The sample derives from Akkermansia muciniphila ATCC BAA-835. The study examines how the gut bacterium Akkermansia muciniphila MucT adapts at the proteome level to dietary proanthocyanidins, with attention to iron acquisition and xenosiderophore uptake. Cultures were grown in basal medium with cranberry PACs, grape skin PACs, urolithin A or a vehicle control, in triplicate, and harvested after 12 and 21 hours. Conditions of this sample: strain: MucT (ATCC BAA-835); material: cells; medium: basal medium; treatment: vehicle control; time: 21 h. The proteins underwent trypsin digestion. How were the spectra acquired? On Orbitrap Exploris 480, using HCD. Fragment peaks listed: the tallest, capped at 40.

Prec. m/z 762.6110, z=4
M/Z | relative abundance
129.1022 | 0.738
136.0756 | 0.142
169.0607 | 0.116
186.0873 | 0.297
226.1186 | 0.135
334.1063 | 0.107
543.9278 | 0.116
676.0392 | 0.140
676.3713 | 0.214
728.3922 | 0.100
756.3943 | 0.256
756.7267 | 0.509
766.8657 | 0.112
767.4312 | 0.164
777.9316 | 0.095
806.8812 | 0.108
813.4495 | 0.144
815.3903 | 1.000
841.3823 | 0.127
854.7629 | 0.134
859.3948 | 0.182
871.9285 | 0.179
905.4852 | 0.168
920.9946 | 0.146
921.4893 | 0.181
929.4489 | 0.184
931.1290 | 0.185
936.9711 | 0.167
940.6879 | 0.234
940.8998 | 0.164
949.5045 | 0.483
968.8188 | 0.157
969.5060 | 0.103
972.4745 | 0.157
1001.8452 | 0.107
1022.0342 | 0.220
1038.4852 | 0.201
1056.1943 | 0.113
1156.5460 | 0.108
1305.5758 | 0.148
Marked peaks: Y immonium (136.08); SMD internal (334.11); y14^3 (543.93); y13^2 (766.87); y14-17^2 (806.88); y14^2 (815.39); b8-18 (841.38); b8 (859.39); y15^2 (871.93); y16^2 (929.45); b9 (972.47); y18^2 (1038.49); b12 (1305.58)
Top hit: RGEVQDSSISMDLPTGMNPYGWHGTRR (prob. 0.60)